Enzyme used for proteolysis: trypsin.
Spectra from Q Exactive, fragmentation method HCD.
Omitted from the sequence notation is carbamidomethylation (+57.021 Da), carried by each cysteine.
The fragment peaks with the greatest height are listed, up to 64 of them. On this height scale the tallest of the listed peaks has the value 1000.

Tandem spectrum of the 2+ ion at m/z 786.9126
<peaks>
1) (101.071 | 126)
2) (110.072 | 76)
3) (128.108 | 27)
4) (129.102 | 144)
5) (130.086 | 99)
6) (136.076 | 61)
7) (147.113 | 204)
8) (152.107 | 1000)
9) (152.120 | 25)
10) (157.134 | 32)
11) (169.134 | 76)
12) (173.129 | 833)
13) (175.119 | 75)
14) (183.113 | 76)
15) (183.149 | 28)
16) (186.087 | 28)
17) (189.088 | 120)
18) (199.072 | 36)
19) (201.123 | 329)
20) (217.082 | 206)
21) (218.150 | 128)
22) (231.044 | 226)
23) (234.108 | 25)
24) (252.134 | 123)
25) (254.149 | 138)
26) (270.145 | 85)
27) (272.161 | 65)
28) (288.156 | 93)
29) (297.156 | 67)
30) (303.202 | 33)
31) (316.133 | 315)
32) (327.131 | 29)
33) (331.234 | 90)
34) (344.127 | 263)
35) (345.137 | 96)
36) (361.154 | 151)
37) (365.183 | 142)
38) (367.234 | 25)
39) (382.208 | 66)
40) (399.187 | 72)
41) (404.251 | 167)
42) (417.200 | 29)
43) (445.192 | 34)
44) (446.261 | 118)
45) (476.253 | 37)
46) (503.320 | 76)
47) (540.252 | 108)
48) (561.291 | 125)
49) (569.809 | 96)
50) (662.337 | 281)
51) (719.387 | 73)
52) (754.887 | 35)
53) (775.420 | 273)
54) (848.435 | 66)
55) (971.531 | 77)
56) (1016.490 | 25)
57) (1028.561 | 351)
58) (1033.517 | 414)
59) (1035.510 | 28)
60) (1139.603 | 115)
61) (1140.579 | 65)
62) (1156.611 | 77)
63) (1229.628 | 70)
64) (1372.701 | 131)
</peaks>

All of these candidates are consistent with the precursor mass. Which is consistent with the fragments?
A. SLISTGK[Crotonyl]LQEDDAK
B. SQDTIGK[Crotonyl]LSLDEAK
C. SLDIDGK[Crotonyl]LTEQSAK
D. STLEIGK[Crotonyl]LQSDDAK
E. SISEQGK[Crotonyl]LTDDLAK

E fits best.

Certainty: 0.99
Fragment assignments:
m/z 101.071: imm. Q
m/z 129.102: y1-H2O
m/z 130.086: y1-NH3
m/z 147.113: y1
m/z 173.129: a2
m/z 183.113: b2-H2O
m/z 186.087: int. QG
m/z 189.088: int. SE-CO
m/z 199.072: int. SE-H2O
m/z 201.123: b2
m/z 217.082: int. SE
m/z 218.150: y2
m/z 254.149: int. GK[Crotonyl]
m/z 270.145: b3-H2O
m/z 288.156: b3
m/z 331.234: y3
m/z 367.234: int. GK[Crotonyl]L
m/z 382.208: int. QGK[Crotonyl]
m/z 399.187: b4-H2O
m/z 417.200: b4
m/z 445.192: int. LTDD
m/z 446.261: y4
m/z 561.291: y5
m/z 569.809: y10-H2O 2+
m/z 662.337: y6
m/z 775.420: y7
m/z 971.531: y8
m/z 1028.561: y9
m/z 1139.603: y10-NH3
m/z 1156.611: y10
m/z 1372.701: y12